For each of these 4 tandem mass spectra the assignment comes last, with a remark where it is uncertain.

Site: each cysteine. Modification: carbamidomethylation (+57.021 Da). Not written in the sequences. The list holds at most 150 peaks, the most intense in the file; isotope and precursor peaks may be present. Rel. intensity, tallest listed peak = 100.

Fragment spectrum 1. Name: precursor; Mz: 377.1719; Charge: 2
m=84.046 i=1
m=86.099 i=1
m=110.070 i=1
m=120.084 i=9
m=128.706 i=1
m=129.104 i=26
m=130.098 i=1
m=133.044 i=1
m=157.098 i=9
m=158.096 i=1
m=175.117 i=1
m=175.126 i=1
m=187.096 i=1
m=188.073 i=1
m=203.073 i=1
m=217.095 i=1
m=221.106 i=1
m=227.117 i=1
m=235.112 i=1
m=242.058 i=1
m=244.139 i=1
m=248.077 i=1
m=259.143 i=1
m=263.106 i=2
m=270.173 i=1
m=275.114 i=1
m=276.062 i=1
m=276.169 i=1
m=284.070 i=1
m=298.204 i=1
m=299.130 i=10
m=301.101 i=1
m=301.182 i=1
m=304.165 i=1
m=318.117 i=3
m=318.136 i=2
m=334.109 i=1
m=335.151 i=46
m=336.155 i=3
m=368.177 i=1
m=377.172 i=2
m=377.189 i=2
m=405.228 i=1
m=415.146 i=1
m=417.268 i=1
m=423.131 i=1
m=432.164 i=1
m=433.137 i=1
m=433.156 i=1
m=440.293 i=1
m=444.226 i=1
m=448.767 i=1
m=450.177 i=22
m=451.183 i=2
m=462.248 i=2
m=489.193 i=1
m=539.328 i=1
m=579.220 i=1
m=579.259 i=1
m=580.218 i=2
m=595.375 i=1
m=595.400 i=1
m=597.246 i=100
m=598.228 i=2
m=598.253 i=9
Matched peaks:
ion	m/z
y1 +R	175.117
y2 +E	304.165
b5	450.177
b6 +E	579.220
y1-NH3	158.096
b5-H2O	432.164
prec 2+	377.172
imm(E-H2O)	84.046
b5 isotope	451.183
Potential peptides: {"STSSSER": 0.90}

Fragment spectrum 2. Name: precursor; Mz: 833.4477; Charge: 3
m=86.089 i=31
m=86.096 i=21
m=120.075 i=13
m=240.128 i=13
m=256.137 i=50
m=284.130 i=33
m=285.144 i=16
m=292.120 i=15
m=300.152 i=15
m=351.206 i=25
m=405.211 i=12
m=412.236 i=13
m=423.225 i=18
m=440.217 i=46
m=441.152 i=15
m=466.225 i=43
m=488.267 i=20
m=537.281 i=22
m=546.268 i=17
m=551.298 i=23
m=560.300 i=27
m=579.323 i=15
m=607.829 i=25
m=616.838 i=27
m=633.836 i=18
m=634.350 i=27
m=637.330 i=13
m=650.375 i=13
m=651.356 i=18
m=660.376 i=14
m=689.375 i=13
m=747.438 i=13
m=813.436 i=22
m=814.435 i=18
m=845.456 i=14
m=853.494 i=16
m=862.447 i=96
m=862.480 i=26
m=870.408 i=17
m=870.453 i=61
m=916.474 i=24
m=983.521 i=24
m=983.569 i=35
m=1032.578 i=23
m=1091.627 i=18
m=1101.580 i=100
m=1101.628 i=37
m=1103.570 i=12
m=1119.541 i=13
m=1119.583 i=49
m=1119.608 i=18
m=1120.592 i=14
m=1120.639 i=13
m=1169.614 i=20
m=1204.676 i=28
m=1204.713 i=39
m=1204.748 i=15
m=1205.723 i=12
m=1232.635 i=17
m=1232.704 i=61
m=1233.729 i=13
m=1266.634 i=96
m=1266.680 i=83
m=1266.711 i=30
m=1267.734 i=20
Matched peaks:
ion	m/z
y3 +FGK	351.206
y4 +D	466.225
y5 +L	579.323
y8 +GYA	870.453
y9 +L	983.521
y10 +W	1169.614
y11 +P	1266.634
y11 2+	633.836
b4	440.217
b5 +P	537.281
b8 +PLD	862.447
b9 2+ +L	488.267
b11 +GS	1119.583
b11 2+	560.300
b12 2+ +I	616.838
b11-H2O	1101.580
b11-H2O 2+	551.298
b12-H2O 2+	607.829
b17-NH3 2+	916.474
a4	412.236
int PPLD	423.225
imm(L/I)	86.096
b11 isotope	1120.592
Potential peptides: {"RPGEPPLDLGSIPWLGYALDFGK": 0.99}

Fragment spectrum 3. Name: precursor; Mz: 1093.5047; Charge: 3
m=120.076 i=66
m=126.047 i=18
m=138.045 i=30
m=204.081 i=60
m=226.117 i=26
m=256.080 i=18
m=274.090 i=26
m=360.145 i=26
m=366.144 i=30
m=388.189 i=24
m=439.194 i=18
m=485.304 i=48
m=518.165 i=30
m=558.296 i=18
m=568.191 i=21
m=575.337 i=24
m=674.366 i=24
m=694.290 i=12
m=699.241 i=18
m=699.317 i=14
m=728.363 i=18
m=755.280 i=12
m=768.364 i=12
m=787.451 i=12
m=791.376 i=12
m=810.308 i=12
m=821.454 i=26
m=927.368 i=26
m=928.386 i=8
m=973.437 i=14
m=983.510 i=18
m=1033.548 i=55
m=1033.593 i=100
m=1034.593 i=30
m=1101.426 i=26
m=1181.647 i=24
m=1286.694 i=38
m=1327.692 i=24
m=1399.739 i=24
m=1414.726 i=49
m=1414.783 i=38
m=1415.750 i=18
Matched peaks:
ion	m/z
y4	575.337
y6 +FV	821.454
y8 +PD	1033.548
y10 +FF	1327.692
y11 +S	1414.726
b10	1101.426
y4-NH3	558.296
Potential peptides: {"SSPDENENEVEDSADFVSFFPDFVWTLR": 0.60}

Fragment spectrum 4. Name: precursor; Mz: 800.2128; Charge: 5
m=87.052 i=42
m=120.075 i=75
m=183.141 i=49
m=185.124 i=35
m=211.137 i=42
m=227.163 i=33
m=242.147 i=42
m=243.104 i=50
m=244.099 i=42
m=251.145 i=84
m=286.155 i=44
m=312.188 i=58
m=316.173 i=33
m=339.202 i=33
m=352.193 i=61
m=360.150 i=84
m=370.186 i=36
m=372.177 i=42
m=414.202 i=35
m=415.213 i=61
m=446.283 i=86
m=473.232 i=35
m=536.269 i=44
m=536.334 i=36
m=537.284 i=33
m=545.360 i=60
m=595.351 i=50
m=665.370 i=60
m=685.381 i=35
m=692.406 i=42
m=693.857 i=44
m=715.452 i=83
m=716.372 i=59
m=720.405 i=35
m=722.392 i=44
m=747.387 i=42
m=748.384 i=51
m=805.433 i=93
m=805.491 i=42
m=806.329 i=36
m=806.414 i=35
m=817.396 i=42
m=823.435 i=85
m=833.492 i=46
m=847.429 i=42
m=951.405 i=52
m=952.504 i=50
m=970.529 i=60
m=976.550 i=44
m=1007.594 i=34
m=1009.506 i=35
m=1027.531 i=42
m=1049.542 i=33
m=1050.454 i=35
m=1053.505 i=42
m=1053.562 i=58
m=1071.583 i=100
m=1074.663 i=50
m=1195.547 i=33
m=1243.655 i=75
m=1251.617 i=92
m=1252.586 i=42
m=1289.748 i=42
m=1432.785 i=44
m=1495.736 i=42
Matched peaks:
ion	m/z
y3 +WLK	446.283
y6 +GIV	715.452
y8 +TC	976.550
y10 +DC	1251.617
y12 +PF	1495.736
b3 +LHT	352.193
b6 +LAE	665.370
b7 +G	722.392
b8 +T	823.435
b10 2+ +FT	536.269
b18 2+	952.504
b8-H2O	805.433
b10-H2O	1053.562
Potential peptides: {"LHTLAEGTFTPLTALSHLQINENPFDCTCGIVWLK": 0.90}

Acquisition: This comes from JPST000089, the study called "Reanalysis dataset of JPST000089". The biological source of the sample is Homo sapiens. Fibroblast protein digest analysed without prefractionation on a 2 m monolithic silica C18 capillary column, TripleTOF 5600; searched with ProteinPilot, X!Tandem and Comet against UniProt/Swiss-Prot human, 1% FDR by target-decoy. Digestion of the proteins employed trypsin. Instrument of acquisition: TripleTOF 5600.